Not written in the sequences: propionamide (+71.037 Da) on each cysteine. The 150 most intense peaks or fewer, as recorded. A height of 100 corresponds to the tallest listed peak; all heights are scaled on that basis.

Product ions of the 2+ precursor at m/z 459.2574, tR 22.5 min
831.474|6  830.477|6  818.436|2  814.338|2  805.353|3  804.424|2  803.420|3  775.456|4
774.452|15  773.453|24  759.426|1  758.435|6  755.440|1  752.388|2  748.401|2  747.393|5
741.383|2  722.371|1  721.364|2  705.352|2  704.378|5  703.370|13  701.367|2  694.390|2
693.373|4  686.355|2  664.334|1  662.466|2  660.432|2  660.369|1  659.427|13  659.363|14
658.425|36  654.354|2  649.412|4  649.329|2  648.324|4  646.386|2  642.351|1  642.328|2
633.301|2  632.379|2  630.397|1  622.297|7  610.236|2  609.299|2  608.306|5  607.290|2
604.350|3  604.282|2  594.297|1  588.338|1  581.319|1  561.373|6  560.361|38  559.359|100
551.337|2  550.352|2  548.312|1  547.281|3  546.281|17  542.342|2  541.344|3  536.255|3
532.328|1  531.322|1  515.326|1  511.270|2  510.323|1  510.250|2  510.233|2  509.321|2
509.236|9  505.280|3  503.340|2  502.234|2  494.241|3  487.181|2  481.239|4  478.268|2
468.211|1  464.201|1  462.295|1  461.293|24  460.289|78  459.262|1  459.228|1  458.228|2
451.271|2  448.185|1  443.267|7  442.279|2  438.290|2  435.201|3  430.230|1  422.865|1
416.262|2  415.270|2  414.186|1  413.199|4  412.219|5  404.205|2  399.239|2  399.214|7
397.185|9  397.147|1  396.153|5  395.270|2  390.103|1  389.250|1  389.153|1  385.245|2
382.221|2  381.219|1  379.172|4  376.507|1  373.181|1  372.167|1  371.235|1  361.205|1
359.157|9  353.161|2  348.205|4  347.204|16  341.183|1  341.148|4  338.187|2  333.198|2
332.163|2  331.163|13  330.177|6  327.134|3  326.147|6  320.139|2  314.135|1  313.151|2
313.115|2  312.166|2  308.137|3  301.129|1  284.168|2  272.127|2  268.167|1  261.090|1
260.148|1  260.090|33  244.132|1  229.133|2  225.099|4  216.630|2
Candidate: SGDVVLTAR, high
Chemical formula: C38H68N12O14; Matched intensity: 46%; Backbone bonds with an ion: 5 of 8; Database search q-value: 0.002; Specificity: one end was not made by the enzyme; Stretches of unproven order: V5-L6, T7-R9
Matched peaks: y2-NH3 (229.133) | b3 (260.090) | GDV internal (272.127) | y3-NH3 (330.177) | a4 (331.163) | a4 isotope (332.163) | b4-H2O (341.148) | y3 (347.204) | y3 isotope (348.205) | b4 (359.157) | VLTA internal (385.245) | y4-H2O (442.279) | y4-NH3 (443.267) | y5-H2O (541.344) | y5-H2O isotope (542.342) | y5 (559.359) | y5 isotope (560.361) | b7-H2O (654.354) | y6 (658.425) | y6 isotope (659.427) | y6 2nd isotope (660.432) | y7-H2O (755.440) | y7 (773.453) | y7 isotope (774.452) | y7 2nd isotope (775.456) | y8 (830.477) | y8 isotope (831.474)

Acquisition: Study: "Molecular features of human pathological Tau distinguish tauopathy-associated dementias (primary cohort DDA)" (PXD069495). The specimen is from Homo sapiens. The sample: material: cerebral cortex; clinical group: Alzheimer disease; extract: sarkosyl-insoluble fraction. For digestion, trypsin was used. Run on timsTOF Pro.